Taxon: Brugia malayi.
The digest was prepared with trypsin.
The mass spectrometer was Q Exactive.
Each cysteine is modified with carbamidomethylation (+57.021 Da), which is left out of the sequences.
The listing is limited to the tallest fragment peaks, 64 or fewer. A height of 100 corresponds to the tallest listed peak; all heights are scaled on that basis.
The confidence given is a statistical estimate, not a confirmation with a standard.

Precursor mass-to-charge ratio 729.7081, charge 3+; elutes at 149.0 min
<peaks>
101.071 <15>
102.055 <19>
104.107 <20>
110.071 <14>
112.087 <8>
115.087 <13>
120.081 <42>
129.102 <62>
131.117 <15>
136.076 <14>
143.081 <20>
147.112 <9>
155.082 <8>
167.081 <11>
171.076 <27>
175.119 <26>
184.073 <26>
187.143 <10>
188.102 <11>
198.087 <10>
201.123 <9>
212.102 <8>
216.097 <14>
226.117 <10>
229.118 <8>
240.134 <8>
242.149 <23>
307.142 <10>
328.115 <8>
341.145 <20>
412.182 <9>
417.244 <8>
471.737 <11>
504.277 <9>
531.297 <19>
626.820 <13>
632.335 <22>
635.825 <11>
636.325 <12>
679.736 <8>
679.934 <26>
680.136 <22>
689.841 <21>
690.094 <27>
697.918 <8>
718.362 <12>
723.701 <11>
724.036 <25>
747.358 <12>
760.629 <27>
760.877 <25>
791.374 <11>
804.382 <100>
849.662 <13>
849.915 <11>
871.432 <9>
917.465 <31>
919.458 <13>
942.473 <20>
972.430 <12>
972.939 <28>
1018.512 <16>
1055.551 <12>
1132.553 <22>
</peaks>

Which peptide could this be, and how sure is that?
KLMSAPQDALNTLGDQSLER
Estimated confidence: almost certain

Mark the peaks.
175.119: y1, 417.244: y3, 504.277: y4, 632.335: y5, 747.358: y6, 804.382: y7, 917.465: y8, 1018.512: y9, 1132.553: y10, 531.297: b5, 871.432: b8, 942.473: b9, 471.737: b9(2+), 1055.551: b10, 635.825: b12(2+), 626.820: b12-H2O(2+), 723.701: p-H2O(3+), 724.036: p-NH3(3+), 341.145: int. PQD, 412.182: int. APQD, 101.071: Q immonium, 102.055: E immonium, 112.087: R-NH3 immonium, 636.325: b12(2+) isotope